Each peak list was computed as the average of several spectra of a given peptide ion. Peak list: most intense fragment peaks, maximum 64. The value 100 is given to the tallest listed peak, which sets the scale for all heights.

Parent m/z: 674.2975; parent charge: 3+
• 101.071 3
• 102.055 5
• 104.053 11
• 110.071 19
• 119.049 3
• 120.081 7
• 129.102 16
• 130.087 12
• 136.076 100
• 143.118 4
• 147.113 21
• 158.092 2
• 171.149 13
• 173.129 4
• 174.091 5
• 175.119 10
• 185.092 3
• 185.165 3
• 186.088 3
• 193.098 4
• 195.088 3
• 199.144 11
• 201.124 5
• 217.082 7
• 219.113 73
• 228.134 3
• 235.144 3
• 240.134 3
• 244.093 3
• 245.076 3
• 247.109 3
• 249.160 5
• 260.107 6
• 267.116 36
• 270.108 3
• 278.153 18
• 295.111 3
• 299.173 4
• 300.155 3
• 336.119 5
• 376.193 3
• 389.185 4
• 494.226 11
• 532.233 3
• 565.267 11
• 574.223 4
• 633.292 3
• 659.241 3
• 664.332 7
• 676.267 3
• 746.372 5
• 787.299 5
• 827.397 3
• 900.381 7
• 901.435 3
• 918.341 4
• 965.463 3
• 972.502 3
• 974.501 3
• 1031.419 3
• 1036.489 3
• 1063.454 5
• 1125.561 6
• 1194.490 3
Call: YMGYDEHGQLYVASEMK
ID confidence: near certain
Molecular formula: C89H129N21O29S2; Share of listed intensity explained: 57%; Cleavages seen: 8 of 16; Protein: Asparagine synthetase B [glutamine-hydrolyzing] (asnB, P22106); Order taken from the database: Y1-M2, G3-H7, G8-L10, S14-E15
Marked peaks:
| m/z | ion |
|---|---|
| 136.076 | imm. Y |
| 267.116 | a2 |
| 147.113 | y1 |
| 110.071 | imm. H |
| 278.153 | y2 |
| 129.102 | y1-H2O |
| 130.087 | y1-NH3 |
| 494.226 | y4 |
| 104.053 | imm. M |
| 565.267 | y5 |
| 664.332 | y6 |
| 217.082 | internal-SE |
| 1125.561 | y10 |
| 102.055 | imm. E |
| 336.119 | internal-GYD |
| 299.173 | internal-GQL |
| 389.185 | y3-H2O |
| 1194.490 | b10 |
| 195.088 | internal-HG |
| 827.397 | y7 |
| 101.071 | imm. Q |
| 245.076 | internal-DE |
| 295.111 | b2 |
| 186.088 | internal-GQ |
| 158.092 | internal-GQ-CO |

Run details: Derived from Escherichia coli. The experiment used HCD for fragmentation.